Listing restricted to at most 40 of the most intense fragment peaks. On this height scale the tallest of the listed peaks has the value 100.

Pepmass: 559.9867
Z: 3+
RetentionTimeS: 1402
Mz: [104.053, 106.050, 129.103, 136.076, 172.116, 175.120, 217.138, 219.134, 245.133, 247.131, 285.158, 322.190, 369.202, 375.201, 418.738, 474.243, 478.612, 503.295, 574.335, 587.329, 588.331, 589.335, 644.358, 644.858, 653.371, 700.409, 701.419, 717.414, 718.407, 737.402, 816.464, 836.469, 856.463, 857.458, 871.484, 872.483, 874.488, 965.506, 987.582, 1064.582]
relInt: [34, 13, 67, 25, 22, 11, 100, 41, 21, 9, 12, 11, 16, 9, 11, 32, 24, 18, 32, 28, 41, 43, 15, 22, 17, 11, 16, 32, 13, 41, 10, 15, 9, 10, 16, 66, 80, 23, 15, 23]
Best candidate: MIKQIVEVYAKEAR (0.99)
Chemical formula: C75H128N20O21S
Calculated mass: 1676.9284 Da
Error: +5.9 ppm
Explained intensity: 54%
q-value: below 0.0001
Measured neutral mass: 1676.938 Da
Order not fixed by the main ion series: M1-I2, E12-A13
Interpreted peaks: 175.120 is y1+; 375.201 is y3+; 503.295 is y4+; 574.335 is y5+; 737.402 is y6+; 369.202 is y6++; 836.469 is y7+; 418.738 is y7++; 965.506 is y8+; 1064.582 is y9+; 589.335 is y10++; 653.371 is y11++; 717.414 is y12++; 478.612 is y12+++; 245.133 is b2+; 588.331 is b10++; 644.358 is y11-H2O++; 644.858 is y11-NH3++; 217.138 is a2+; 104.053 is immonium M; 136.076 is immonium Y

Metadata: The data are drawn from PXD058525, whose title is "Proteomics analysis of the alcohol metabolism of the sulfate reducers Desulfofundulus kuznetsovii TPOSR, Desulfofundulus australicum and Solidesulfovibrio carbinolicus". Conditions of this sample: material: cells; genotype: wild type; treatment: electron donor: ethanol; dose: 20 mM; medium: sulfate basal medium with cobalt and vitamin B12; time: mid-exponential phase. Proteins were cut into peptides with trypsin. Peptides were fragmented with HCD and the spectra were recorded on Orbitrap Exploris 480.